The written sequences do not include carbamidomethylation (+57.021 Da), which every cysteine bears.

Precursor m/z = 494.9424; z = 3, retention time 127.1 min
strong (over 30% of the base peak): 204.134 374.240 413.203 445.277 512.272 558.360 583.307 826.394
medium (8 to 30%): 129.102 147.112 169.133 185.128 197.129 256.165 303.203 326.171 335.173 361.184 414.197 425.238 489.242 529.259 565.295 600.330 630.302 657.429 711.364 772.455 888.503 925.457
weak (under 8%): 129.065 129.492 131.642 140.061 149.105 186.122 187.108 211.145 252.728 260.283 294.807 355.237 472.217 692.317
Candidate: SPVEVAQDVLAAVGK
Confidence in the match: 0.95
Runners-up: none
PTMs: none | Formula: C65H111N17O22 | Bond coverage: 12 of 14 | Protein's organism: Homo sapiens | Precursor neutral mass: 1481.805 Da | Residues the ladder does not order: S1-V3
Annotation:
- 558.360: y_6
- 445.277: y_5
- 826.394: b_8
- 204.134: y_2
- 583.307: b_6
- 512.272: b_5
- 413.203: b_4
- 374.240: y_4
- 303.203: y_3
- 256.165: a_3
- 772.455: y_8
- 925.457: b_9
- 129.102: y_1-H2O
- 414.197: internal VAQD
- 657.429: y_7
- 185.128: internal LA
- 197.129: internal PV
- 711.364: b_7
- 169.133: internal PV-CO
- 565.295: b_6-H2O
- 600.330: y_12 2+
- 326.171: internal PVE
- 147.112: y_1
- 425.238: internal PVEV
- 187.108: y_2-NH3
- 186.122: y_2-H2O

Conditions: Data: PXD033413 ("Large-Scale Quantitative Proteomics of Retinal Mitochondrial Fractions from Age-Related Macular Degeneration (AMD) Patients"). Species: Homo sapiens. Conditions of this sample: material: retinal pigment epithelium, organelle-enriched fraction; clinical group: early AMD (Minnesota Grading System stage 2). Protease used: trypsin. Spectra were acquired on Orbitrap Fusion Lumos.